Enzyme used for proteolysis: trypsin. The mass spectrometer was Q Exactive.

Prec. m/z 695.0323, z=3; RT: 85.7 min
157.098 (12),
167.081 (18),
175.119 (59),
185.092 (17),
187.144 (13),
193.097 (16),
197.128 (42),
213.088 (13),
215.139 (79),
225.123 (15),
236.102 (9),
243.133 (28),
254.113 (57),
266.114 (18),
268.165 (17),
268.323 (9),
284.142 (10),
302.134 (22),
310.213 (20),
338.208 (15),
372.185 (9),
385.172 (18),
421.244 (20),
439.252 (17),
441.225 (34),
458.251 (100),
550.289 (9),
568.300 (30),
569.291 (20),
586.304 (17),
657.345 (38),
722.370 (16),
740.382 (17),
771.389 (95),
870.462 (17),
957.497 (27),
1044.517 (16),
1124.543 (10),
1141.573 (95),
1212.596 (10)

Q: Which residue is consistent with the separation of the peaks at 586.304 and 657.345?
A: A gap of 71.041 fits alanine (A), residue mass 71.037.

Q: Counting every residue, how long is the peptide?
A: The peptide is 19 residues long.

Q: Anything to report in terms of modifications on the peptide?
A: The answer is no.

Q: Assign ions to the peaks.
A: y1 +R = 175.119, y3 +PW = 458.251, y6 +NAQ = 771.389, y7 +V = 870.462, y8 +S = 957.497, y9 +S = 1044.517, y10 +P = 1141.573, y11 +A = 1212.596, b2 +EI = 243.133, b5 +LTE = 586.304, b6 +A = 657.345, y3-NH3 = 441.225, y4-NH3 = 569.291, y10-NH3 = 1124.543, b2-H2O = 225.123, b3-H2O = 338.208, b4-H2O = 439.252, b5-H2O = 568.300, b7-H2O = 740.382, a2 = 215.139, int(PS-CO) = 157.098, int(PS-H2O) = 167.081, int(PS) = 185.092, int(TEA) = 302.134, int(SVNA) = 372.185

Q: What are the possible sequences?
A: EILTEATLAPSSVNAQPWR (confident)

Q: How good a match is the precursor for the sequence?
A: m/z calculated: 695.0321. Resulting error: +0.2 ppm.

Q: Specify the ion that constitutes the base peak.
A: That's y3 at m/z 458.251, in other words the last 3 residues (PWR), charge 1+.

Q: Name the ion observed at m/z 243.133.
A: The ion observed at m/z 243.133 is b2. It represents the first 2 residues (EI), charge 1+.

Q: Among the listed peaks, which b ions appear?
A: b2, b5 and b6.